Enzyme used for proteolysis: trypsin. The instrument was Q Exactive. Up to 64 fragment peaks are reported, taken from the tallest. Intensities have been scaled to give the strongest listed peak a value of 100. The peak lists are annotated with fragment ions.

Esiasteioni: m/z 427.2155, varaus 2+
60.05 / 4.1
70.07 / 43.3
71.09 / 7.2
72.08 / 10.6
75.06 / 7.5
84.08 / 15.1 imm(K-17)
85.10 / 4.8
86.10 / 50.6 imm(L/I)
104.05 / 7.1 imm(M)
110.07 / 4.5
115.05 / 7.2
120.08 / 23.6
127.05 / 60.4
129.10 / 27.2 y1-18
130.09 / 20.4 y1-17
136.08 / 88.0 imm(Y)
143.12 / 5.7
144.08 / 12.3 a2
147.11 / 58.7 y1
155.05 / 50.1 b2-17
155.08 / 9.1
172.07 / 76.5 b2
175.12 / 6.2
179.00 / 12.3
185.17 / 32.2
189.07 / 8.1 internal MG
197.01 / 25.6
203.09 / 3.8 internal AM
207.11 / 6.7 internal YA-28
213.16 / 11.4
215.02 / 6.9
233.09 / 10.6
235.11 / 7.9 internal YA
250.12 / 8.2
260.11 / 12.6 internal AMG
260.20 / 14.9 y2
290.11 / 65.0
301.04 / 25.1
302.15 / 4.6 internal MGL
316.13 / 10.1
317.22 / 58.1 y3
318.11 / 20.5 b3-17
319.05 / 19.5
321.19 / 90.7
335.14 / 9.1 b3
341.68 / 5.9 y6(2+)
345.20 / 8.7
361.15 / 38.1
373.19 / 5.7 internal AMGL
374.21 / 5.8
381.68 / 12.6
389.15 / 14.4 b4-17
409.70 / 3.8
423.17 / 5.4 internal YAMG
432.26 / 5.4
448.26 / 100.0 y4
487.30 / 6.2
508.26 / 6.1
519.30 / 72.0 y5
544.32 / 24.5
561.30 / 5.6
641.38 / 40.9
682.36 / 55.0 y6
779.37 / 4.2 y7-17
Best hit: GNYAMGLK (prob. 0.75) / GNYAMGIK (prob. 0.20)
Measured neutral mass: 852.416 Da
Likely interfering peptide: IVPGLAQR, 2+, precursor 427.27. Ions: 175.12 is y1, 213.16 is b2, 374.21 is y3, 487.30 is y4, 544.32 is y5, 641.38 is y6